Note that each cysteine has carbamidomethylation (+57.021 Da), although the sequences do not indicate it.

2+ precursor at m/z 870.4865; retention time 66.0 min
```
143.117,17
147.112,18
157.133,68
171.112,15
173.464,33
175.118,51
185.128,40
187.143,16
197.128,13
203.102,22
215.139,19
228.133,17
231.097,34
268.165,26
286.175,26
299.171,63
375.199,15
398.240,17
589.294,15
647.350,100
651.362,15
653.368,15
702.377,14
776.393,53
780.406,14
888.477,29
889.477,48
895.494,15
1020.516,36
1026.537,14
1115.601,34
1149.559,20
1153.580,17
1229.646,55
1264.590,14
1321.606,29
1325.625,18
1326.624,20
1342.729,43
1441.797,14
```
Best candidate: VAQVLNGGLSVIVDEAR [0.99]
PTMs: none; Calculated mass: 1738.9577 Da; Precursor error: +0.4 ppm; Intensity explained: 35%; Bond coverage: 10 of 16; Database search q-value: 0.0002; Precursor neutral mass: 1738.958 Da; Order taken from the database: V1-A2, G7-L9, S10-V11, V13-D14, E15-A16
Peak annotations:
299.17,b3
1229.65,y12
175.12,y1
1342.73,y13
1115.60,y11
888.48,y8
228.13,internal GGL
143.12,a2
398.24,b4
171.11,b2
375.20,y3
589.29,y5
1441.80,y14
702.38,y6

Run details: Protein cleavage by trypsin. Instrument: Orbitrap Fusion; fragmentation: HCD.